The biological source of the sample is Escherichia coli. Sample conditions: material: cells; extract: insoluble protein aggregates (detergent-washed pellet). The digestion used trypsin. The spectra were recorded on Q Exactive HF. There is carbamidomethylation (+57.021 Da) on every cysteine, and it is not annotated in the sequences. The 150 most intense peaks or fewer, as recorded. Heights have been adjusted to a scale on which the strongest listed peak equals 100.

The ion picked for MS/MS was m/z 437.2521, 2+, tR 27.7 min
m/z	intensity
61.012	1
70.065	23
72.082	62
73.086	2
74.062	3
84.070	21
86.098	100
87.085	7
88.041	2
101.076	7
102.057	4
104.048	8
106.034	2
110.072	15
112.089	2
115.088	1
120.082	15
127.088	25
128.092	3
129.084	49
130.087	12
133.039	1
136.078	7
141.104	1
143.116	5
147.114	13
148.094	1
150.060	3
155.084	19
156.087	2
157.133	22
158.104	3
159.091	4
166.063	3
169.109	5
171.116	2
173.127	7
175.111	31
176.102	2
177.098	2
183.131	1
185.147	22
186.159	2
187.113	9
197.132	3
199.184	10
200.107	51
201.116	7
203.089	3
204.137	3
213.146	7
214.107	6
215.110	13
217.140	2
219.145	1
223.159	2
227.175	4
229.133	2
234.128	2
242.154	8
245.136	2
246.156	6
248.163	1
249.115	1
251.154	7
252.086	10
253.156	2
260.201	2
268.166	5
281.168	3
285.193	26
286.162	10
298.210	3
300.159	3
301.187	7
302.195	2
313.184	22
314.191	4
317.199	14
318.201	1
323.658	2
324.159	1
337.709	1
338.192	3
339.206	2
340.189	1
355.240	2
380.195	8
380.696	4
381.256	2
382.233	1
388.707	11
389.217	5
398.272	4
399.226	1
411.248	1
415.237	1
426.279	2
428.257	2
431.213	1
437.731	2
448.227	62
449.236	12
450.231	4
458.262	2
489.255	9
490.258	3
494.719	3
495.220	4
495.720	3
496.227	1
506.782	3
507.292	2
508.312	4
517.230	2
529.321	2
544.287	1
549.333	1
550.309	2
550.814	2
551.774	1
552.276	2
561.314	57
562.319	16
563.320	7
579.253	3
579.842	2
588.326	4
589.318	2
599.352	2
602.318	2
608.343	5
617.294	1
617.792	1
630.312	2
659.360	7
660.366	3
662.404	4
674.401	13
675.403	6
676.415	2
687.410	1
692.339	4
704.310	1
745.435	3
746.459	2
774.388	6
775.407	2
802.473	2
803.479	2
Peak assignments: y2 = 246.156, y3 = 317.199, y4 = 448.227, y5 = 561.314, y5²⁺ = 281.168, y6 = 674.401, y6²⁺ = 337.709, y7 = 745.435, y8 = 802.473, b4 = 313.184, b5 = 426.279, y2-NH3 = 229.133, y4-NH3 = 431.213, y5-NH3 = 544.287, a4 = 285.193, internal-ALI = 298.210, L/I immonium = 86.098, y3 13C = 318.201, y5 13C = 562.319, y5 13C2 = 563.320, y6 13C = 675.403, y8 13C = 803.479
Proposed peptides: {"AGALIMAAR": "near certain, 99%"}
Modified residues: none; Mass error: -0.6 ppm; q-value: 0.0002; From protein: Transcription termination/antitermination protein NusA (nusA, P0AFF8); Location: 478-486; Protein's organism: Escherichia coli; Stretches of unproven order: A8-R9